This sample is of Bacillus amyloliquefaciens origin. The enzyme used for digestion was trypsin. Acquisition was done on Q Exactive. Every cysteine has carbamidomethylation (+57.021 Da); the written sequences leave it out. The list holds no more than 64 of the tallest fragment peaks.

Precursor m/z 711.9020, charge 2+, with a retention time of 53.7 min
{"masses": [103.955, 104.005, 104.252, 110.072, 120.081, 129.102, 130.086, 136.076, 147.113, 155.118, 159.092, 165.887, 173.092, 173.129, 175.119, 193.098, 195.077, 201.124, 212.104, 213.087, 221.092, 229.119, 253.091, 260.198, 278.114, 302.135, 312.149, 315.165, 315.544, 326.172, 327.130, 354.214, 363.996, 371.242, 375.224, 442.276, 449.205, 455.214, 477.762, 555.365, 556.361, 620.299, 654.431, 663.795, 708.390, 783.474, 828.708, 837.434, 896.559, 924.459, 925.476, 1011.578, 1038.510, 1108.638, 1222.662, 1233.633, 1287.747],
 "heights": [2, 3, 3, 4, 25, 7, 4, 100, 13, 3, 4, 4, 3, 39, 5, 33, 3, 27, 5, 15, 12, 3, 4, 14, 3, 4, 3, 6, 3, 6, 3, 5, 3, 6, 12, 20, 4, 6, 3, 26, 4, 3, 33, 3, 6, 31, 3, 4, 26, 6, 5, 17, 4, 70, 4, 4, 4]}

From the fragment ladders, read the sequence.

The precursor ion at m/z 711.9020 carries charge 2+, so its neutral mass is 1421.789 Da.

y ladder, starting at 19.018 for water plus a proton, read from the C-terminus:
y1 175.119: +156.101 = R
y3 371.242: +196.123 = a gap that fits P + V (order open)
y4 442.276: +71.034 = A
y5 555.365: +113.089 = L/I
y6 654.431: +99.066 = V
y7 783.474: +129.043 = E
y8 896.559: +113.085 = L/I
y9 1011.578: +115.019 = D
y10 1108.638: +97.060 = P
y11 1222.662: +114.024 = N
Last y -> MH+ (whole peptide): 200.13 = a gap that fits L/I + S, or T + V (order open)

From the N-terminus, the b series, with one proton (1.007) as its origin:
b2 201.124: +200.117 = a gap that fits L/I + S, or T + V (order open)
b3 315.165: +114.041 = N

From these steps alone: {200.117}NPDLEVLA{196.123}R. L is written for L/I.

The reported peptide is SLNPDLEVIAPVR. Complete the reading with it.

200.117 = SL (calculated 200.116)
196.123 = PV (calculated 196.121)
Total: 1421.788 Da calculated, 1421.789 Da from the precursor.

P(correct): 99%
Peak identities: y1 175.119 | y3 371.242 | y4 442.276 | y5 555.365 | y6 654.431 | y7 783.474 | y8 896.559 | y9 1011.578 | y10 1108.638 | y11 1222.662 | b2 201.124 | b3 315.165 | y3-NH3 354.214 | a2 173.129 | internal NP 212.104 | internal PD 213.087 | internal DL 229.119 | internal PDL 326.172 | internal NPD 327.130 | internal PDLE 455.214